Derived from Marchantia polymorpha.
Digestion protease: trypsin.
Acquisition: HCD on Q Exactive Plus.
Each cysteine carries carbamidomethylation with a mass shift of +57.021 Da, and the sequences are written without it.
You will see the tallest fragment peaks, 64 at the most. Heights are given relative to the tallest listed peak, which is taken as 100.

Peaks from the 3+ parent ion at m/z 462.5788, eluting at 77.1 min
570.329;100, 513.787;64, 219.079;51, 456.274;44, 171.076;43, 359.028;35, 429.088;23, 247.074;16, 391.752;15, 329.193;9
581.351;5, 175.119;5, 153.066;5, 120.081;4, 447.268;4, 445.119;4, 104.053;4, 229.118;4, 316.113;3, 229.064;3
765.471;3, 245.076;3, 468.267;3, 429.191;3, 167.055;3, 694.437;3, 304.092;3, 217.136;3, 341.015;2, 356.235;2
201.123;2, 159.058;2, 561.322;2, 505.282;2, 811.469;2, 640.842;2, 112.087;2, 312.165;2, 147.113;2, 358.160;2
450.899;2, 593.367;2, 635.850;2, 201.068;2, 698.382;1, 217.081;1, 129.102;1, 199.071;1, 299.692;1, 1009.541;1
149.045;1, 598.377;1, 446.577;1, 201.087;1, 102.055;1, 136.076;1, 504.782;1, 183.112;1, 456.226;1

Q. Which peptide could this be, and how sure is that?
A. DMLDEALLRPGR, almost certain

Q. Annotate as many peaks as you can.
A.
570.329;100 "y10 2+", 513.787;64 "y9 2+", 219.079;51 "a2", 456.274;44 "y8 2+", 171.076;43 "?", 359.028;35 "?", 429.088;23 "?", 247.074;16 "b2", 391.752;15 "y7 2+", 329.193;9 "y3"
581.351;5 "y5-NH3", 175.119;5 "y1", 153.066;5 "?", 120.081;4 "?", 447.268;4 "y8-H2O 2+", 445.119;4 "?", 104.053;4 "immonium M", 229.118;4 "int LD", 316.113;3 "int DEA", 229.064;3 "b2-H2O"
765.471;3 "y7-NH3", 245.076;3 "int DE", 468.267;3 "y4-NH3", 429.191;3 "?", 167.055;3 "?", 694.437;3 "y6-NH3", 304.092;3 "?", 217.136;3 "?", 341.015;2 "?", 356.235;2 "y6 2+"
201.123;2 "int LD-CO", 159.058;2 "?", 561.322;2 "y10-H2O 2+", 505.282;2 "?", 811.469;2 "?", 640.842;2 "?", 112.087;2 "immonium R-NH3", 312.165;2 "y3-NH3", 147.113;2 "?", 358.160;2 "int LDE"
450.899;2 "?", 593.367;2 "?", 635.850;2 "y11 2+", 201.068;2 "?", 698.382;1 "?", 217.081;1 "int DE-CO", 129.102;1 "?", 199.071;1 "?", 299.692;1 "y5 2+", 1009.541;1 "y9-NH3"
149.045;1 "?", 598.377;1 "y5", 446.577;1 "?", 201.087;1 "int EA", 102.055;1 "immonium E", 136.076;1 "?", 504.782;1 "y9-H2O 2+", 183.112;1 "?", 456.226;1 "?"

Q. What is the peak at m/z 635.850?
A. That peak, m/z 635.850, is y11 2+: the last 11 residues (MLDEALLRPGR), charge 2+.

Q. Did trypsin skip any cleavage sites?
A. No.